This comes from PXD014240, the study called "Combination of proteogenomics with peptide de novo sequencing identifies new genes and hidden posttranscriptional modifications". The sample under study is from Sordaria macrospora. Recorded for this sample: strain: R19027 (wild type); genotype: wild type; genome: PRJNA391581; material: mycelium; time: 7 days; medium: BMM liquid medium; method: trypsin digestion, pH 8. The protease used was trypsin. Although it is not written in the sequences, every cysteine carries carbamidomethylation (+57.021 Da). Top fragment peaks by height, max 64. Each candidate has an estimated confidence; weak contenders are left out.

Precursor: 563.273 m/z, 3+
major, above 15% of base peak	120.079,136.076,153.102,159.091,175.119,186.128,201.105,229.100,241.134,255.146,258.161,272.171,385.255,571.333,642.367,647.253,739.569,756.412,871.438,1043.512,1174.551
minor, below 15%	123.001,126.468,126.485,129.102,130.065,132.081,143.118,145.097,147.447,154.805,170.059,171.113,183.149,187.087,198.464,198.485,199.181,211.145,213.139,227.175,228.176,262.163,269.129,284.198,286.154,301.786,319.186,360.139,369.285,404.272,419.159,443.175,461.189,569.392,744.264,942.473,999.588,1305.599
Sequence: WVPMMTADNAWLPR
ID confidence: 0.99
PTMs: none
Theoretical neutral mass: 1686.8011 Da
Explained intensity: 67%
Organism: Sordaria macrospora
Measured neutral mass: 1686.797 Da
Peak annotations: 159.091 [immonium W] | 175.119 [y1] | 183.149 [int LP-CO] | 201.105 [int PM-CO] | 211.145 [int LP] | 229.100 [int PM] | 255.146 [y2-NH3] | 258.161 [a2] | 272.171 [y2] | 286.154 [b2] | 360.139 [int PMM] | 385.255 [y3] | 419.159 [int MTAD] | 461.189 [int PMMT] | 571.333 [y4] | 642.367 [y5] | 647.253 [int PMMTAD] | 756.412 [y6] | 871.438 [y7] | 942.473 [y8] | 1043.512 [y9] | 1174.551 [y10] | 1305.599 [y11]